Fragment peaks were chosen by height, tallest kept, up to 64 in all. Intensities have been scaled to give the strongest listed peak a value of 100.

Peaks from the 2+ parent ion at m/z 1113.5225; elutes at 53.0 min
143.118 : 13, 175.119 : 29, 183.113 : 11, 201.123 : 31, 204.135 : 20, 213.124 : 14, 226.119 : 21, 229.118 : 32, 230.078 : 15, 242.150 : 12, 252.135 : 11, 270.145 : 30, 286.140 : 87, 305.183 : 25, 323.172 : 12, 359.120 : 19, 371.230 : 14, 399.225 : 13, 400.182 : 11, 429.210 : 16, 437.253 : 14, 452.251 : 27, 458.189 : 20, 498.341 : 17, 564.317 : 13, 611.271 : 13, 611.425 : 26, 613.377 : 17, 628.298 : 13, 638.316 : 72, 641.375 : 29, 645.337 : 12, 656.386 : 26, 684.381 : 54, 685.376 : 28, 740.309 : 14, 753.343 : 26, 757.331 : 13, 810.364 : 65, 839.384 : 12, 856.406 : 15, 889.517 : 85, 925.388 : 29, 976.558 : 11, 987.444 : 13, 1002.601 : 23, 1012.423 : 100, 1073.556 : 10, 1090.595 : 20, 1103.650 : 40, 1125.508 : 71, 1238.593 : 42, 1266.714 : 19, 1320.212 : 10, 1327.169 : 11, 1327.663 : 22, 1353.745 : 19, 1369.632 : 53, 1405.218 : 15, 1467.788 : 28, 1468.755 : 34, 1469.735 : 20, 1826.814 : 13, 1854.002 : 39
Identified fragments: y10 at 1012.42, b3 at 286.14, y6 at 638.32, y11 at 1125.51, y8 at 810.36, y13 at 1369.63, y12 at 1238.59, b2 at 229.12, a2 at 201.12, y9 at 925.39, y4 at 452.25, y7 at 753.34, y3 at 305.18, int(NDEV) at 458.19, y2 at 204.14, int(NDE) at 359.12, b8 at 856.41, int(ND) at 230.08, a4 at 371.23, b7-NH3 at 740.31, b9 at 987.44, b6 at 628.30, b6-NH3 at 611.27, y17 at 1826.81, b4 at 399.23, b7 at 757.33, b8-NH3 at 839.38, int(GIND) at 400.18
Candidate peptides:
1) DLGINDEVMLLSDGN(+0.98)GEFTGK with an M+1 precursor - highly likely
Mods: deamidation on N15 | Chemical formula: C94H149N23O37S | Cleavages seen: 16 of 20 | Source protein: Peroxiredoxin-2E, chloroplastic (PRXIIE, Q949U7) | Position in protein: 161-181 | Observed mass: 2225.030 Da (M+1 peak) | Order not fixed by the main ion series: D1-L2, N5-D6, G16-E17, G20-K21

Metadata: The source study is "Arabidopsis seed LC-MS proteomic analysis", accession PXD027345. The analysed material came from Arabidopsis thaliana. Recorded for this sample: strain: Columbia-0; material: germinating seeds; genotype: wild type; extract: total protein, chloroform/methanol precipitation, tryptic digest. The protease used was trypsin. Fragmentation was carried out by HCD, with Q Exactive HF as the instrument.